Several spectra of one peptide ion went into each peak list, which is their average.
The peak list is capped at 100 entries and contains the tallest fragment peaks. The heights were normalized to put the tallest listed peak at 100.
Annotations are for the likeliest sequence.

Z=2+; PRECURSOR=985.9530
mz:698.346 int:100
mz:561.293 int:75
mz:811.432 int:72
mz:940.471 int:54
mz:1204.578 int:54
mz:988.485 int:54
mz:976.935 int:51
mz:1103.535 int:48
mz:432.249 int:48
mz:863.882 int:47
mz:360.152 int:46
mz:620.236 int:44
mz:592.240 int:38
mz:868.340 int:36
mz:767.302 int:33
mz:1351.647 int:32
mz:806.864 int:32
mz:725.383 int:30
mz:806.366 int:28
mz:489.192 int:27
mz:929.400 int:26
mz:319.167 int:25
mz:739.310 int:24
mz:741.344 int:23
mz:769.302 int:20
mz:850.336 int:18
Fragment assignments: y3 = 319.167; b3 = 360.152; y4 = 432.249; y5 = 561.293; a5 = 592.240; b5 = 620.236; y6 = 698.346; a6 = 739.310; b6 = 767.302; y13++ = 806.366; y13++ M+1 = 806.864; y7 = 811.432; b7-H2O = 850.336; y14++ = 863.882; b7 = 868.340; y15++ = 929.400; y8 = 940.471; parent-H2O++ = 976.935; y9 = 1103.535; y10 = 1204.578; y11 = 1351.647
Sequences that fit: {"LMDMEFTYELHELSGR": "high"}
Theoretical neutral mass: 1969.8914 Da | Share of listed intensity explained: 86% | Bonds covered: 12 of 15

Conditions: The specimen is from Zea mays. The technique used to fragment the peptides was CID.